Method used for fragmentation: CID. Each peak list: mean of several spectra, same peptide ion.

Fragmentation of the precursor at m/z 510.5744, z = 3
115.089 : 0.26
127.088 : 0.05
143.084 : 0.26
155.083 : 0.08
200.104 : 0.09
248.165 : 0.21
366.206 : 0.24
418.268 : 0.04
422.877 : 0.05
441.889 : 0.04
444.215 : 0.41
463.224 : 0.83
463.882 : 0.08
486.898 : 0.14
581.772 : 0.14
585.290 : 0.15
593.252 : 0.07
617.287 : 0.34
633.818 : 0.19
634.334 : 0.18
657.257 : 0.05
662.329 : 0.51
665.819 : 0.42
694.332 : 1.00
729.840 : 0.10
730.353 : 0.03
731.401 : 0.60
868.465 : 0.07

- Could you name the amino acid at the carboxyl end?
  Lysine [K].

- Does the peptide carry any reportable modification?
  Yes, it is modified: oxidation on M6 and oxidation on M7.

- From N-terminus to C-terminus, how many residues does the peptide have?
  Residue count: 15.

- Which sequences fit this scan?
  1. AAGPAM(ox)M(ox)HPSEAVTK, probability 99%

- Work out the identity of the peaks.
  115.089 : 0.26 [a2]
127.088 : 0.05 [internal GP-CO]
143.084 : 0.26 [b2]
155.083 : 0.08 [internal GP]
200.104 : 0.09 [b3]
248.165 : 0.21 [y2]
366.206 : 0.24 [y7^2]
418.268 : 0.04 [y4]
422.877 : 0.05 [none]
441.889 : 0.04 [none]
444.215 : 0.41 [y12^3]
463.224 : 0.83 [y13^3]
463.882 : 0.08 [none]
486.898 : 0.14 [y14^3]
581.772 : 0.14 [y10^2]
585.290 : 0.15 [y11-CH4SO^2]
593.252 : 0.07 [none]
617.287 : 0.34 [y11^2]
633.818 : 0.19 [y12-CH4SO^2]
634.334 : 0.18 [y6]
657.257 : 0.05 [none]
662.329 : 0.51 [y13-CH4SO^2]
665.819 : 0.42 [y12^2]
694.332 : 1.00 [y13^2]
729.840 : 0.10 [y14^2]
730.353 : 0.03 [y14^2 M+1]
731.401 : 0.60 [y7]
868.465 : 0.07 [y8]